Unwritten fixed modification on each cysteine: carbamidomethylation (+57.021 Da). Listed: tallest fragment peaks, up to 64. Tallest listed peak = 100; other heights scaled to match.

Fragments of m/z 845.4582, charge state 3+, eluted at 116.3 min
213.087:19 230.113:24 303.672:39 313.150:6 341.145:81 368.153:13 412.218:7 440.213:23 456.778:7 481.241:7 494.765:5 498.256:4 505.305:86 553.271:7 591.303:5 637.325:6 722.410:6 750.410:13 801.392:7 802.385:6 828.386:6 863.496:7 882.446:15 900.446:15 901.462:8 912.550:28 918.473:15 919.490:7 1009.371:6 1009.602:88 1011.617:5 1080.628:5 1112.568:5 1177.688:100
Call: QAQGLSFSVPDQVPAPPSLQNILK, 0.60
Measured neutral mass: 2533.353 Da
Peak assignments: 213.087 = int(PD), 341.145 = int(PDQ), 368.153 = b4-NH3, 440.213 = int(VPDQ), 456.778 = y8++, 481.241 = b5-NH3, 505.305 = y9++, 801.392 = b8-H2O, 900.446 = b9-H2O, 912.550 = y8, 918.473 = b9, 1009.602 = y9, 1080.628 = y10, 1177.688 = y11

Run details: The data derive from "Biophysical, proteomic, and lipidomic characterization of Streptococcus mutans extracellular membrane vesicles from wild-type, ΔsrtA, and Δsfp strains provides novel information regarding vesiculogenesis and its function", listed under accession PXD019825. The sample originates from Streptococcus mutans serotype C. Recorded for this sample: material: cytoplasmic membrane; medium: Terleckyj defined medium; genotype: wild type. The digestion used trypsin. Run on Q Exactive HF.